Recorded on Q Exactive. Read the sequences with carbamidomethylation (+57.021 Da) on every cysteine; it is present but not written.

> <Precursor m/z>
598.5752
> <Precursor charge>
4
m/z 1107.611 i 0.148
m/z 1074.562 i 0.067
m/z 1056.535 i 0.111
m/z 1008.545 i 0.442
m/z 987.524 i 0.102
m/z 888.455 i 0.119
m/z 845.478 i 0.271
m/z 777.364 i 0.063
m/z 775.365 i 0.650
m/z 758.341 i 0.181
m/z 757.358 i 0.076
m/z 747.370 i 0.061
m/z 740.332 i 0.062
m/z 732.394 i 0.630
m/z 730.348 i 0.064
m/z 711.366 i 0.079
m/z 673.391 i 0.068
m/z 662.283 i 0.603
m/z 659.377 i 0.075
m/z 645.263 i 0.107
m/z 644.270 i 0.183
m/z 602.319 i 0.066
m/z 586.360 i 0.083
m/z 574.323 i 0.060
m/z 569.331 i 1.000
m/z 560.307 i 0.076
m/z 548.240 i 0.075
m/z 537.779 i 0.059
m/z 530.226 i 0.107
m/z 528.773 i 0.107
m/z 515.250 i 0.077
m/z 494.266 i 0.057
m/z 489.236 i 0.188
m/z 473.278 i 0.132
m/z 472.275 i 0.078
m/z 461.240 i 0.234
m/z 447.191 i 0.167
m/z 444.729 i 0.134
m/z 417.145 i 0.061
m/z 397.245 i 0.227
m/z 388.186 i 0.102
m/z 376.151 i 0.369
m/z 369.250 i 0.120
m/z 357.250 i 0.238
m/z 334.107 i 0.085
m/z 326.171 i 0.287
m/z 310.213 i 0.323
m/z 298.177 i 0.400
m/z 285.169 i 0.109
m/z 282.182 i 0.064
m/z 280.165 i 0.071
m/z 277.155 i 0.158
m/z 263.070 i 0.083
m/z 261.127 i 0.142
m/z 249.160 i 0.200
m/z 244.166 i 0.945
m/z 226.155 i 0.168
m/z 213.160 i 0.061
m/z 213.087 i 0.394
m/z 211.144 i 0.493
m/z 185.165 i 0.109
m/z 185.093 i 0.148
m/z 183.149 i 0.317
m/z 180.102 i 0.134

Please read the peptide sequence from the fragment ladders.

Taking the precursor at m/z 598.5752 with its charge of 4+, we get a neutral mass of 2390.272 Da.

y series, read from the C-terminus, starting from water plus a proton (19.018):
y2 244.166: +225.148 = perhaps K + P (order unknown)
y3 357.250: +113.084 = L/I
y4 472.275: +115.025 = D
y5 569.331: +97.056 = P
y6 732.394: +163.063 = Y
y7 845.478: +113.084 = L/I
y8 1008.545: +163.067 = Y
y9 1107.611: +99.066 = V
Last y ion to MH+: 1283.67 = a gap that this step does not resolve

We read the b series from the N-terminus, starting from a proton (1.007):
b2 261.127: +260.120 = perhaps L/I + M(+15.99), or P + Y (order unknown)
b3 376.151: +115.024 = D
b4 447.191: +71.040 = A
b5 548.240: +101.049 = T
b6 662.283: +114.043 = N
b7 775.365: +113.082 = L/I
b8 888.455: +113.090 = L/I
b9 987.524: +99.069 = V
b10 1074.562: +87.038 = S

Joining the ladders at b 1074.562 and y 1107.611: 210.11 = a gap that this step does not resolve

Result: [gap 260.120]DATNLLVS[gap 210.11]VYLYPDL[gap 225.148], incomplete where a mass is shown. L is written for L/I.

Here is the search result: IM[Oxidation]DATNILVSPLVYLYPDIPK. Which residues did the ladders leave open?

- IM[Oxidation]: calculated 260.119, observed 260.120
- PL: calculated 210.137, observed 210.11
- PK: calculated 225.148, observed 225.148
The whole peptide comes to 2390.281 Da, against 2390.272 measured.

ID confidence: 0.99
Peak labels: 569.331 [y5] | 244.166 [y2] | 775.365 [b7] | 732.394 [y6] | 662.283 [b6] | 211.144 [PL internal] | 1008.545 [y8] | 298.177 [SPL internal] | 213.087 [PD internal] | 376.151 [b3] | 310.213 [PLV internal] | 183.149 [PL-CO internal] | 326.171 [PDI internal] | 845.478 [y7] | 357.250 [y3] | 397.245 [LVSP internal] | 249.160 [YL-CO internal] | 489.236 [LYPD internal] | 644.270 [b6-H2O] | 758.341 [b7-NH3] | 226.155 [y2-H2O] | 447.191 [b4] | 277.155 [YL internal] | 1107.611 [y9] | 185.093 [SP internal] | 261.127 [b2] | 473.278 [PLVY internal] | 888.455 [b8] | 1056.535 [b10-H2O] | 185.165 [LV-CO internal] | 285.169 [y5++] | 645.263 [b6-NH3] | 530.226 [b5-H2O] | 987.524 [b9] | 334.107 [M[Oxidation]DA internal] | 586.360 [PLVYL internal] | 263.070 [M[Oxidation]D internal] | 711.366 [b7-CH4SO] | 472.275 [y4] | 757.358 [b7-H2O] | 659.377 [y11++] | 548.240 [b5] | 280.165 [SPL-H2O internal] | 1074.562 [b10] | 747.370 [a7] | 213.160 [LV internal]